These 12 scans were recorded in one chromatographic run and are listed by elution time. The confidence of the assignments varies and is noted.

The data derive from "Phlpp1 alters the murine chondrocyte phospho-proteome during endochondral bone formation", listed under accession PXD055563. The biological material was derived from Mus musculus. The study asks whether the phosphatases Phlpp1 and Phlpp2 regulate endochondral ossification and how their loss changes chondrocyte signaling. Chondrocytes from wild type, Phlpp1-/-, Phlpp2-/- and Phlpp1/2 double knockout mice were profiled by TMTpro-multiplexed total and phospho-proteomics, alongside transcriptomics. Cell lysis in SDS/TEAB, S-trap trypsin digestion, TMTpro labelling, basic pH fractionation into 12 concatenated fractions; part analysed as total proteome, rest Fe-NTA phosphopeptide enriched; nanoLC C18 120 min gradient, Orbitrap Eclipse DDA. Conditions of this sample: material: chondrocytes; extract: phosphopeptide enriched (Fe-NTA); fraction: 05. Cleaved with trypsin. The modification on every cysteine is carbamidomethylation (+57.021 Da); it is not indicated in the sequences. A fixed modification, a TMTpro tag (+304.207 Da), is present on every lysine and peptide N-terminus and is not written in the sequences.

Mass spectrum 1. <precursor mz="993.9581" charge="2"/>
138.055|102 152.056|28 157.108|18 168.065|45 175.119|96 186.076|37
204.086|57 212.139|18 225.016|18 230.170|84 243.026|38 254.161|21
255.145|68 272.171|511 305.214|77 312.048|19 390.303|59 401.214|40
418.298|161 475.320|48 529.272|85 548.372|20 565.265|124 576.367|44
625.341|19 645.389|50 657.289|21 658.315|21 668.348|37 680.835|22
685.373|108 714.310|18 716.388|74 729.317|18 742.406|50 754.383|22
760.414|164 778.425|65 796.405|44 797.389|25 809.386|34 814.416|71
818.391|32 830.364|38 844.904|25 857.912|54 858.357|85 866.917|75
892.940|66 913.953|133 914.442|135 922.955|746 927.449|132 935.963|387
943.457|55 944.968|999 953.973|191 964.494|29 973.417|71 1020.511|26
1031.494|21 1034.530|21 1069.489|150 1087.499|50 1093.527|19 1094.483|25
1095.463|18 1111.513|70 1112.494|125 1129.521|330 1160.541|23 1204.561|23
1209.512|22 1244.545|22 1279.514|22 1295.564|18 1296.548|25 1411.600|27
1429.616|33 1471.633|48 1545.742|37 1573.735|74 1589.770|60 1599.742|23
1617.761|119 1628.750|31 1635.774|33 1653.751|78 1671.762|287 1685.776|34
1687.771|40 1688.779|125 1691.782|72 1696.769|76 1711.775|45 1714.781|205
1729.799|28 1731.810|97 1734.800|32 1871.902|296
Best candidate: LGTS[+79.9663]DGEEERQEPR
Reliability: 99%
Theoretical neutral mass: 1985.9016 Da
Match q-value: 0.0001
Residues whose order the peaks leave open: G6-E7
Peak identities: 944.968 = precursor-H3PO4²⁺, 272.171 = y2, 1129.521 = y9, 760.414 = b5-H3PO4, 418.298 = b1, 1112.494 = y9-NH3, 565.265 = y9²⁺, 1617.761 = b12-H3PO4, 685.373 = y5, 175.119 = y1, 529.272 = y4, 305.214 = intact tag, 814.416 = y6, 1111.513 = y9-H2O, 255.145 = y2-NH3, 390.303 = a1, 943.457 = y7, 857.912 = b13-H3PO4²⁺, 645.389 = b4-H3PO4, 1471.633 = y13-H3PO4, 475.320 = b2, 576.367 = b3, 796.405 = y6-H2O, 401.214 = y3, 668.348 = y5-NH3, 809.386 = b12-H3PO4²⁺, 797.389 = y6-NH3, 1204.561 = b9-H3PO4, 680.835 = b10-H3PO4²⁺, 1244.545 = y10, 254.161 = y2-H2O, 657.289 = y11-H3PO4²⁺, 548.372 = a3, 157.108 = y1-H2O

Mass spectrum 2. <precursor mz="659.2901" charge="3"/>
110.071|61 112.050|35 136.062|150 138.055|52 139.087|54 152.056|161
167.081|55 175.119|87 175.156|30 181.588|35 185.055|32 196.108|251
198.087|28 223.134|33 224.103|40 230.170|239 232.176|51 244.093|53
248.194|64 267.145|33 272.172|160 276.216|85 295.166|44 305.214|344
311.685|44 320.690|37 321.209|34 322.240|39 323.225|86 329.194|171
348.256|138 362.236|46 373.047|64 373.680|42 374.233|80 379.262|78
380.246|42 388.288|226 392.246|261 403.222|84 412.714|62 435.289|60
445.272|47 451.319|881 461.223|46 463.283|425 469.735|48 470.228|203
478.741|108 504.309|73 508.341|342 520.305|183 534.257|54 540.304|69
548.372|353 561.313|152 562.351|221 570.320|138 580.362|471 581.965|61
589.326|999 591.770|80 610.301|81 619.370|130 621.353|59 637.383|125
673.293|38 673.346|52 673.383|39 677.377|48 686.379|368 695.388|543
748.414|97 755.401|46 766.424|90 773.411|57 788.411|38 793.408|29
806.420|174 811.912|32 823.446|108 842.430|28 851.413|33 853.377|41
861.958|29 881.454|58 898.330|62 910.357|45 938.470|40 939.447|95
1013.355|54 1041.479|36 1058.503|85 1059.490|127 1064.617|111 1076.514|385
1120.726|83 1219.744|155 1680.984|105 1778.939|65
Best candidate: SAGS[+79.9663]PSS[+79.9663]DQDEK
Reliability: 85%
Also possible: SAGS[+79.9663]PS[+79.9663]SDQDEK (prob. 10%)
Positional isomers that this scan does not fully resolve.
Theoretical neutral mass: 1974.8470 Da
Residues whose order the peaks leave open: S4-S7
Peak identities under the best match: 589.326 = b4-H3PO4, 451.319 = y1, 695.388 = y3, 580.362 = y2, 463.283 = b2, 686.379 = b5-H3PO4, 305.214 = intact tag, 392.246 = b1, 562.351 = y2-H2O, 520.305 = b3, 806.420 = y4-NH3, 823.446 = y4, 403.222 = y4-H2O²⁺, 435.289 = a2, 773.411 = b6-H3PO4, 244.093 = internal DQ, 677.377 = y3-H2O, 445.272 = b2-H2O, 461.223 = y5-NH3²⁺, 853.377 = b6-H2O, 938.470 = y5

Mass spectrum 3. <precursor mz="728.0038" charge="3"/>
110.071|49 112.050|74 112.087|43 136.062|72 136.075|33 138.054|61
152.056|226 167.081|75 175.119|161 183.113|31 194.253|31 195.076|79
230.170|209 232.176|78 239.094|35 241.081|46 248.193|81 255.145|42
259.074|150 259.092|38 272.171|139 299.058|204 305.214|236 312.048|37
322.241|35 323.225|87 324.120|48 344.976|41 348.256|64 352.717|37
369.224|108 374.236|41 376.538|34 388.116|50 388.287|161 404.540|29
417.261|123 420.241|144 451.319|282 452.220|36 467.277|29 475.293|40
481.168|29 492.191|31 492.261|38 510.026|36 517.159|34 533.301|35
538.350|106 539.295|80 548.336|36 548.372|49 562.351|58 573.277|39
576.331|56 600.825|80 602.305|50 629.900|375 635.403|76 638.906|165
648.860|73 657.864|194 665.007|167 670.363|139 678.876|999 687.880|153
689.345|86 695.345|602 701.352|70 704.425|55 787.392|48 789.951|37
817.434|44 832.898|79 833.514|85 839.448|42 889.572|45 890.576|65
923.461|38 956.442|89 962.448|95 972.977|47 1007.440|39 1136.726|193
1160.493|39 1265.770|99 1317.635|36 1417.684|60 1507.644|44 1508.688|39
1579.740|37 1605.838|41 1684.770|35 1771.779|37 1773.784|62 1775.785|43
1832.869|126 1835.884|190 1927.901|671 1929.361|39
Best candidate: DGVS[+79.9663]CSDEDEKPR
Reliability: 65%
Also possible: DGVSCS[+79.9663]DEDEKPR (prob. 35%)
Positional isomers that this scan does not fully resolve.
Peak identities under the best match: 695.345 = precursor-H3PO4³⁺, 305.214 = intact tag, 175.119 = y1, 420.241 = b1, 272.171 = y2, 417.261 = y4²⁺, 833.514 = y4, 539.295 = y6²⁺, 832.898 = y12-H3PO4²⁺, 576.331 = b3, 112.087 = R-NH3 immonium, 255.145 = y2-NH3, 1007.440 = b7-H3PO4, 1508.688 = y10-H3PO4, 548.336 = a3

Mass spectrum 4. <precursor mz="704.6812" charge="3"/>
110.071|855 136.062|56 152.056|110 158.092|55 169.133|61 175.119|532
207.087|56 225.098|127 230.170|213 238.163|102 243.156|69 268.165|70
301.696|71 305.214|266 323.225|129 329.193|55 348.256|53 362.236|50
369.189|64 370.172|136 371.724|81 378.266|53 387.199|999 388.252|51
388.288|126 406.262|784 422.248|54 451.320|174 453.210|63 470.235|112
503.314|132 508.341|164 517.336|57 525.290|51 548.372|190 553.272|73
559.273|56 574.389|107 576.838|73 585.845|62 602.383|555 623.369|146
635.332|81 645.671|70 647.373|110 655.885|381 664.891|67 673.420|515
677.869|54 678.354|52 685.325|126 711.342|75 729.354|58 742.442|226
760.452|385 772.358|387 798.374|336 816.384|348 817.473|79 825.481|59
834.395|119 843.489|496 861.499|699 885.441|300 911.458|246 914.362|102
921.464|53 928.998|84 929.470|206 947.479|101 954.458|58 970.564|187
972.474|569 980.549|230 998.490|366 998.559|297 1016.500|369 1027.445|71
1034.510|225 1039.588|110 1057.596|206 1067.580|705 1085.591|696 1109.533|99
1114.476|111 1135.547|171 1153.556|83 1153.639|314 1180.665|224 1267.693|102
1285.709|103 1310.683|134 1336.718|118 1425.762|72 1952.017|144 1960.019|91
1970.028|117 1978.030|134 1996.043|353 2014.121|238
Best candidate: TPVASTHSISSATT[+79.9663]PDR
Reliability: 85%
Also possible: TPVASTHSISS[+79.9663]ATTPDR (prob. 10%)
Positional isomers that this scan does not fully resolve.
Theoretical neutral mass: 2111.0221 Da
Residues whose order the peaks leave open: S11-T14, P15-D16
Peak identities under the best match: 387.199 = y3, 110.071 = H immonium, 406.262 = b1, 1067.580 = b8-H2O, 861.499 = b6, 1085.591 = b8, 602.383 = b3, 175.119 = y1, 673.420 = b4, 843.489 = b6-H2O, 760.452 = b5, 1016.500 = y10-H3PO4, 816.384 = y8-H3PO4, 998.559 = b7, 305.214 = intact tag, 980.549 = b7-H2O, 742.442 = b5-H2O, 1180.665 = b9-H2O, 1057.596 = a8, 929.470 = y9-H3PO4, 970.564 = a7, 370.172 = y3-NH3, 503.314 = b2, 225.098 = internal HS, 470.235 = y4-H3PO4, 1114.476 = y10, 574.389 = a3, 1285.709 = b10, 1267.693 = b10-H2O, 914.362 = y8, 1153.556 = y11-H3PO4, 1425.762 = b12-H2O, 1027.445 = y9, 268.165 = internal PVA, 369.189 = y3-H2O, 729.354 = y7-H3PO4, 207.087 = internal HS-H2O, 158.092 = y1-NH3, 677.869 = b11-H2O²⁺, 378.266 = a1

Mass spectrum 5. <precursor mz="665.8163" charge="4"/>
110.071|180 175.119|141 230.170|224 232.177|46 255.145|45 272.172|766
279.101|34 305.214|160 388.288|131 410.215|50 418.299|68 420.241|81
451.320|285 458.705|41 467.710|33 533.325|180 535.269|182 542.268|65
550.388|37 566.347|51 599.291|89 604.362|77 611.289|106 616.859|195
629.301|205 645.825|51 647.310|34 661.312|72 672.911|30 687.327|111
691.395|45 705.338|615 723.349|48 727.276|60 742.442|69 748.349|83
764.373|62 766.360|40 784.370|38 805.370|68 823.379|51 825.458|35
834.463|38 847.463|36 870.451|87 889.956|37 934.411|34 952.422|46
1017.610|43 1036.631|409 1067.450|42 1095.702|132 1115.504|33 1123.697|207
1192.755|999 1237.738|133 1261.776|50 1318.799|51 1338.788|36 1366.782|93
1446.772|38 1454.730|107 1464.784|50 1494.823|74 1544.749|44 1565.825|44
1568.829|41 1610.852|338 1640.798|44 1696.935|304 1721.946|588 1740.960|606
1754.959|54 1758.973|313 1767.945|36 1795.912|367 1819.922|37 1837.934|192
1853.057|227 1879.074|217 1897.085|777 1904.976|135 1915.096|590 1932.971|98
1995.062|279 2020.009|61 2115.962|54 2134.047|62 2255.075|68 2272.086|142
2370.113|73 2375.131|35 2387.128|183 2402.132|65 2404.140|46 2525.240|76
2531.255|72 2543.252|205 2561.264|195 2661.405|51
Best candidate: IDASKNEEDEGHSNSS[+79.9663]PR
Reliability: 85%
Also possible: IDASKNEEDEGHSNS[+79.9663]SPR (prob. 10%)
Positional isomers that this scan does not fully resolve.
Theoretical neutral mass: 2659.2372 Da
Residues whose order the peaks leave open: E8-D9, G11-H12, S13-S16
Peak identities under the best match: 272.172 = y2, 1610.852 = b9, 1123.697 = b5, 629.301 = y6-H3PO4, 110.071 = H immonium, 533.325 = b2, 305.214 = intact tag, 175.119 = y1, 1237.738 = b6, 1095.702 = a5, 1366.782 = b7, 870.451 = b10²⁺, 604.362 = b3, 661.312 = precursor-H2O⁴⁺, 418.299 = b1, 542.268 = y5-H3PO4, 727.276 = y6, 823.379 = y8-H3PO4, 952.422 = y9-H3PO4, 255.145 = y2-NH3, 691.395 = b4, 1067.450 = y10-H3PO4, 766.360 = y7-H3PO4, 889.956 = b11-H2O²⁺, 1338.788 = a7

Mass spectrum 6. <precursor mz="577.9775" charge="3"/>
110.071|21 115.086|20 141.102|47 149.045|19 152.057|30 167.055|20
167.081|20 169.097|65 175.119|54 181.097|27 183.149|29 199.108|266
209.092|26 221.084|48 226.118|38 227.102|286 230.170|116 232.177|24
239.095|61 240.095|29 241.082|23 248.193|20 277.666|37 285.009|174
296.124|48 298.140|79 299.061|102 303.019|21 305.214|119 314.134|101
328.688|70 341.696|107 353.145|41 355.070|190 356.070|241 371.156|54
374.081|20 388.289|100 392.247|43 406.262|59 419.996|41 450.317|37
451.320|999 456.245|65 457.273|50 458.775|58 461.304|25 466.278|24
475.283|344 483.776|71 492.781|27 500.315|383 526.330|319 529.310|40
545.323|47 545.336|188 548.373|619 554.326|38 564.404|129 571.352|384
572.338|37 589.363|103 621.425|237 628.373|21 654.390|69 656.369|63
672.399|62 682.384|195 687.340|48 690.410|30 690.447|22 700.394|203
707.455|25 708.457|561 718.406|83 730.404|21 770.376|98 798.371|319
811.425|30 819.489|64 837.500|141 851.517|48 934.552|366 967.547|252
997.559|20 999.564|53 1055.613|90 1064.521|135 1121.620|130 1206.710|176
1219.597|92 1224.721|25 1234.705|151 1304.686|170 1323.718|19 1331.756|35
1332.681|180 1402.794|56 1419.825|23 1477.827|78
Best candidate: TS[+79.9663]PQPESGIK
Reliability: 99%
Theoretical neutral mass: 1730.9101 Da
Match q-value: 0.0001
Residues whose order the peaks leave open: S2-Q4
Peak identities: 451.320 = y1, 708.457 = y4, 934.552 = y6, 475.283 = b2-H3PO4, 798.371 = b4, 621.425 = y3, 700.394 = b4-H3PO4, 837.500 = y5, 564.404 = y2, 305.214 = intact tag, 314.134 = internal PES, 770.376 = a4, 819.489 = y5-H2O, 406.262 = b1, 458.775 = y6-H2O²⁺, 371.156 = internal PESG, 296.124 = internal PES-H2O, 545.323 = precursor-H3PO4³⁺, 572.338 = b3-H3PO4, 690.447 = y4-H2O

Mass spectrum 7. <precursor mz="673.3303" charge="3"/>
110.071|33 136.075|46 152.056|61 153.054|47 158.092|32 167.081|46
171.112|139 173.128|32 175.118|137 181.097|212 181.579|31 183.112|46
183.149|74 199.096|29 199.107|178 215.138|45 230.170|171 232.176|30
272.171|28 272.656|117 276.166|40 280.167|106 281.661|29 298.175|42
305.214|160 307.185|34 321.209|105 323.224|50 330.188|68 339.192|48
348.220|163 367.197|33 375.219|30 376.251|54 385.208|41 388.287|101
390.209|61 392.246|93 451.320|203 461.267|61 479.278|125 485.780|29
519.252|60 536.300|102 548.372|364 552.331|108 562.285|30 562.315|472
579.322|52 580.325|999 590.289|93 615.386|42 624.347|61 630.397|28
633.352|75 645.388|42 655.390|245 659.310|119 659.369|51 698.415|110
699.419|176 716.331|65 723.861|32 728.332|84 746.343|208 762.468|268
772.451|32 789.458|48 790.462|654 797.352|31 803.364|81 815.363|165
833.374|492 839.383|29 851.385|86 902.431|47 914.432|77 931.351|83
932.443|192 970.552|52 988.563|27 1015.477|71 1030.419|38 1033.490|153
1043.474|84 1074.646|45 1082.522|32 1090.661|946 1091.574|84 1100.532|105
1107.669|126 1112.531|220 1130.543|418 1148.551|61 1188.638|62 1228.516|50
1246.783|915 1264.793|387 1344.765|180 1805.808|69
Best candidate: SSTPLPTVSSS[+79.9663]AENTR
Reliability: 85%
Also possible: SSTPLPTVSS[+79.9663]SAENTR (prob. 15%)
Positional isomers that this scan does not fully resolve.
Theoretical neutral mass: 2016.9690 Da
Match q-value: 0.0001
Residues whose order the peaks leave open: P4-L5, P6-T7, S9-S11
Peak identities under the best match: 580.325 = b3, 790.462 = b5, 833.374 = y8-H3PO4, 562.315 = b3-H2O, 1130.543 = y11-H3PO4, 762.468 = a5, 746.343 = y7-H3PO4, 932.443 = y9-H3PO4, 305.214 = intact tag, 1033.490 = y10-H3PO4, 175.118 = y1, 479.278 = b2, 659.310 = y6-H3PO4, 552.331 = a3, 280.167 = internal PTV-H2O, 392.246 = b1, 590.289 = y5, 931.351 = y8, 390.209 = y3, 461.267 = b2-H2O, 519.252 = y4, 970.552 = b7-H2O, 659.369 = b4-H2O, 1228.516 = y11, 298.175 = internal PTV, 385.208 = internal PTVS, 276.166 = y2, 1030.419 = y9, 158.092 = y1-NH3, 772.451 = b5-H2O, 988.563 = b7

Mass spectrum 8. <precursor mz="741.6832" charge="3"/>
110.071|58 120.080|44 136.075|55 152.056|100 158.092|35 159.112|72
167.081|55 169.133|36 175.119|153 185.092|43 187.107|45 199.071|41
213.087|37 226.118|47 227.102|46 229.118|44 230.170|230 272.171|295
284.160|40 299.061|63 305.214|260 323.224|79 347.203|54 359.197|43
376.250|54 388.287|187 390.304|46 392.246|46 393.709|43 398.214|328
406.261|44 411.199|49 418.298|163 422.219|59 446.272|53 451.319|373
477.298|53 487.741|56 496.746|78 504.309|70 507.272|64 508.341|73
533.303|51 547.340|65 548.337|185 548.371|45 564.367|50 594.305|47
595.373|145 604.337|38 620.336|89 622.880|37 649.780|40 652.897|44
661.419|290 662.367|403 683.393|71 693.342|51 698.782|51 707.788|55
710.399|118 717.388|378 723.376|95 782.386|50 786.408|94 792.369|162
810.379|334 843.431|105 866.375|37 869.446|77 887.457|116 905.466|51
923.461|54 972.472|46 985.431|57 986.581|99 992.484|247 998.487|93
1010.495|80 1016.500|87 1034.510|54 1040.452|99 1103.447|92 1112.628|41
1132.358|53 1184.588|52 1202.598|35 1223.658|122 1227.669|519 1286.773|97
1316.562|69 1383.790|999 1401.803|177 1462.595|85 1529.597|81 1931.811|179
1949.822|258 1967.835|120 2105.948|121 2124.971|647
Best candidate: SDSDTLSVETS[+79.9663]PSSVATR
Reliability: 98%
Theoretical neutral mass: 2222.0276 Da
Residues whose order the peaks leave open: D4-T5, V8-E9, T10-S11, A16-T17
Peak identities: 717.388 = y7, 810.379 = b5, 305.214 = intact tag, 992.484 = b7-H2O, 792.369 = b5-H2O, 175.119 = y1, 887.457 = y9-H3PO4, 786.408 = y8-H3PO4, 620.336 = y6, 1016.500 = y10-H3PO4, 1010.495 = b7, 507.272 = b2, 985.431 = y9, 923.461 = b6, 347.203 = y3, 446.272 = y4, 533.303 = y5, 782.386 = a5, 594.305 = b3, 392.246 = b1, 393.709 = y8-H3PO4²⁺, 359.197 = y7²⁺, 866.375 = y8-H2O, 1202.598 = y12-H3PO4, 158.092 = y1-NH3

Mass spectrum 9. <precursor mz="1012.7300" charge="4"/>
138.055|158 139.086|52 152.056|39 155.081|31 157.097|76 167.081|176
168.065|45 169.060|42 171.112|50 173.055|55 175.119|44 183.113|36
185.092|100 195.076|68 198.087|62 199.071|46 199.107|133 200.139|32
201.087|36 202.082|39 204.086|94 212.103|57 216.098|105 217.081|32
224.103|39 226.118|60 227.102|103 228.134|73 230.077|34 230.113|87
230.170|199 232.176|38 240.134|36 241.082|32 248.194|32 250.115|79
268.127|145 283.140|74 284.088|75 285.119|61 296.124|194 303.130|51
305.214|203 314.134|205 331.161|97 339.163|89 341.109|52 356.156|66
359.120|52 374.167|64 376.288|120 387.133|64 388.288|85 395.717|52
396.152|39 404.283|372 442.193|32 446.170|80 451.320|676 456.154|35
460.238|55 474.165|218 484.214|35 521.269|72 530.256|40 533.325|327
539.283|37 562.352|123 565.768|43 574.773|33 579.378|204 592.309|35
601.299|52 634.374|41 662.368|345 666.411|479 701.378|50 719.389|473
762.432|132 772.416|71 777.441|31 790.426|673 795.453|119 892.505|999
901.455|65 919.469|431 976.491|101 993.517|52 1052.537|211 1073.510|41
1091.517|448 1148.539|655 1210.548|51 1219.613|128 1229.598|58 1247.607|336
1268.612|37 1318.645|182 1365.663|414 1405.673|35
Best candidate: VEEGAEGDGVASNTQVQASALS[+79.9663]PTPSECPESQK
Reliability: 55%
Also possible: VEEGAEGDGVASNTQVQASALSPT[+79.9663]PSECPESQK (prob. 15%); VEEGAEGDGVASNTQVQAS[+79.9663]ALSPTPSECPESQK (prob. 15%); VEEGAEGDGVASNT[+79.9663]QVQASALSPTPSECPESQK (prob. 10%)
Positional isomers that this scan does not fully resolve.
Peak identities under the best match: 892.505 = y5, 451.320 = y1, 790.426 = b5, 1148.539 = b9, 666.411 = y3, 719.389 = b4, 1091.517 = b8, 919.469 = b6, 1365.663 = y9, 404.283 = b1, 662.368 = b3, 1247.607 = b10, 533.325 = b2, 474.165 = internal PSEC, 1052.537 = y6, 314.134 = internal PSE, 579.378 = y2, 305.214 = intact tag, 296.124 = internal PSE-H2O, 1318.645 = b11, 167.081 = internal PS-H2O, 199.107 = internal PT, 762.432 = a5, 1219.613 = a10, 562.352 = y2-NH3, 376.288 = a1, 795.453 = y4, 216.098 = internal NT, 227.102 = internal PE, 976.491 = b7, 185.092 = internal PS, 230.113 = internal TQ, 157.097 = internal GV, 228.134 = internal QV, 772.416 = b5-H2O, 901.455 = b6-H2O, 387.133 = internal ECP, 374.167 = internal ASNT, 198.087 = internal NT-H2O, 285.119 = internal SNT-H2O, 1229.598 = b10-H2O, 212.103 = internal TQ-H2O, 173.055 = internal GD, 359.120 = internal EGDG, 303.130 = internal SNT, 701.378 = b4-H2O, 171.112 = internal VA, 199.071 = internal SE-H2O, 634.374 = a3, 1073.510 = b8-H2O, 202.082 = internal SN, 1268.612 = y8, 201.087 = internal AE, 1405.673 = b12, 230.077 = internal GDG, 200.139 = internal QV-CO, 217.081 = internal SE, 442.193 = internal PESQ, 777.441 = y4-H2O

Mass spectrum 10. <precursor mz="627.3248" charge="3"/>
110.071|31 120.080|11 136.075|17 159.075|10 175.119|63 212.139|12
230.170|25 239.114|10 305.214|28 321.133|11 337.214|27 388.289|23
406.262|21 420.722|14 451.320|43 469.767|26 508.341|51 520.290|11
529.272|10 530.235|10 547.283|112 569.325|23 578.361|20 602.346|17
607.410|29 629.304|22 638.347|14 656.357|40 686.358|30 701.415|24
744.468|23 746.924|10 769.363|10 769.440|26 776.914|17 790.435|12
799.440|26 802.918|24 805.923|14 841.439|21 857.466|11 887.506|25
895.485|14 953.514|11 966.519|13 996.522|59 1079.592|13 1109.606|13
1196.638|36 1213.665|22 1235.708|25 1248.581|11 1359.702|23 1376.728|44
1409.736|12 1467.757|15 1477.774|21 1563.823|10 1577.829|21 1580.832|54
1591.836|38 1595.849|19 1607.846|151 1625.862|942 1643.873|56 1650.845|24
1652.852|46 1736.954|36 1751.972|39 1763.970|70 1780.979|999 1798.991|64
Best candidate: TYSLGS[+79.9663]ALRPSTSR
Reliability: 99%
Theoretical neutral mass: 1878.9525 Da
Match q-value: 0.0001
Residues whose order the peaks leave open: G5-S6, A7-R9, P10-S13
Peak identities: 547.283 = y5, 175.119 = y1, 1376.728 = y13-H3PO4, 656.357 = b3, 686.358 = y6-NH3, 305.214 = intact tag, 799.440 = y7-NH3, 769.440 = b4, 887.506 = y8, 1235.708 = b9-H3PO4, 569.325 = b2, 1213.665 = y12-H3PO4, 406.262 = b1, 136.075 = Y immonium, 895.485 = b6-H3PO4, 638.347 = b3-H2O, 966.519 = b7-H3PO4, 529.272 = y5-H2O

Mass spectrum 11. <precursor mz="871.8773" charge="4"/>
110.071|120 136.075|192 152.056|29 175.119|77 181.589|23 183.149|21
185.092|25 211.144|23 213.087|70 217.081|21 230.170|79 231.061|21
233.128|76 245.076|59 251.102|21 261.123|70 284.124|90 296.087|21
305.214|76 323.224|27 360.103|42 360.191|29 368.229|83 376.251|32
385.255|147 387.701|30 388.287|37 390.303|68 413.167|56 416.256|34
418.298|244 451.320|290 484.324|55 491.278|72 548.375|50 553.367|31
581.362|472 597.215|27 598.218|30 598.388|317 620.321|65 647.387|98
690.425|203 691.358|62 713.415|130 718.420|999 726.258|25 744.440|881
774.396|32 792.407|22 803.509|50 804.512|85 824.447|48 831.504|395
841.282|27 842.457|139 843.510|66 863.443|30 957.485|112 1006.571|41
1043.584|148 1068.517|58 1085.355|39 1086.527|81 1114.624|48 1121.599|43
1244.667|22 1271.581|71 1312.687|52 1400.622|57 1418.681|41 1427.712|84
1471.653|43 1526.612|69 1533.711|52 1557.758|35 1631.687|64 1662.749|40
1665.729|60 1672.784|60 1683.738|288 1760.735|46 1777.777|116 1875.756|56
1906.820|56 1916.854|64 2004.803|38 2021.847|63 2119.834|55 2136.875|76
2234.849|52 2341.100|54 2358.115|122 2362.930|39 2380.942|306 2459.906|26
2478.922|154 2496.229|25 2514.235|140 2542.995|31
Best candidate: ADEATAGGS[+79.9663]RSEDEDEDDEDYVPYVPLR
Reliability: 55%
Also possible: ADEATAGGSRS[+79.9663]EDEDEDDEDYVPYVPLR (prob. 45%)
Positional isomers that this scan does not fully resolve.
Peak identities under the best match: 744.440 = y6, 2380.942 = b20-H3PO4, 136.075 = Y immonium, 2478.922 = b20, 385.255 = y3, 1777.777 = b15-H3PO4, 647.387 = y5, 368.229 = y3-NH3, 175.119 = y1, 2136.875 = b18-H3PO4, 305.214 = intact tag, 491.278 = b2, 843.510 = y7, 620.321 = b3, 1631.687 = b13, 2021.847 = b17-H3PO4, 691.358 = b4, 1875.756 = b15, 1906.820 = b16-H3PO4, 2119.834 = b17, 484.324 = y4, 2234.849 = b18, 1533.711 = b13-H3PO4, 1760.735 = b14, 1121.599 = y9, 360.103 = internal DED, 1006.571 = y8, 1418.681 = b12-H3PO4, 1662.749 = b14-H3PO4, 2004.803 = b16, 376.251 = b1, 774.396 = b5-H2O, 863.443 = b6, 360.191 = internal YVP, 792.407 = b5

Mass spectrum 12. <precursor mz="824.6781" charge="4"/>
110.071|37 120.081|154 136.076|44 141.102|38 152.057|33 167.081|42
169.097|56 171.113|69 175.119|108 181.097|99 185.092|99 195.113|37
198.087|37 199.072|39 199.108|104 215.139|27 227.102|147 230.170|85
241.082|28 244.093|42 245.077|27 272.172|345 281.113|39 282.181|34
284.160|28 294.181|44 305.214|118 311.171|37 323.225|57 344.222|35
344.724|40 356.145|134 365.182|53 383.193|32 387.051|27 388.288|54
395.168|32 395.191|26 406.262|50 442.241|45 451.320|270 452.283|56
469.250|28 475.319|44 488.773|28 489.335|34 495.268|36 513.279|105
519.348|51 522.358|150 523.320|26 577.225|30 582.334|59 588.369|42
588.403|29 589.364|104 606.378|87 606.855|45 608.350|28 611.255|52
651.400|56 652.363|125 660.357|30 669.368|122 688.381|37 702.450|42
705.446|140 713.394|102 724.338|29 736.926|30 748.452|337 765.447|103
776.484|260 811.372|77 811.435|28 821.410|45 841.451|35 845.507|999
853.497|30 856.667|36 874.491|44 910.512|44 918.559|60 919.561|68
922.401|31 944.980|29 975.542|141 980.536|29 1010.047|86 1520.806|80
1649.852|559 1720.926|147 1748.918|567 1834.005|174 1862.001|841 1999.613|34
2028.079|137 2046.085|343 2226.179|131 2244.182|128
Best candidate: FAELPEFRPEEVLPSPTLQSLATS[+79.9663]PR
Reliability: 90%
Also possible: FAELPEFRPEEVLPSPTLQSLAT[+79.9663]SPR (prob. 10%)
Positional isomers that this scan does not fully resolve.
Theoretical neutral mass: 3294.6862 Da
Residues whose order the peaks leave open: P5-E10, P14-S15, P16-T17, L18-Q19, A22-S24
Peak identities under the best match: 1862.001 = b13, 1748.918 = b12, 1649.852 = b11, 272.172 = y2, 2046.085 = b15, 1834.005 = a13, 120.081 = F immonium, 227.102 = internal PE, 1720.926 = a12, 2028.079 = b15-H2O, 356.145 = internal PEE, 2226.179 = b17-H2O, 2244.182 = b17, 652.363 = b3, 305.214 = intact tag, 175.119 = y1, 513.279 = y5-H3PO4, 199.108 = internal PT, 765.447 = b4, 713.394 = y7-H3PO4, 185.092 = internal PS, 181.097 = internal PT-H2O, 1520.806 = b10, 811.372 = y7, 171.113 = internal PT-CO, 452.283 = b1, 611.255 = y5, 442.241 = y4-H3PO4, 167.081 = internal PS-H2O, 841.451 = y8-H3PO4, 383.193 = internal PSPT, 922.401 = y8-NH3, 724.338 = y6, 215.139 = internal TL, 523.320 = b2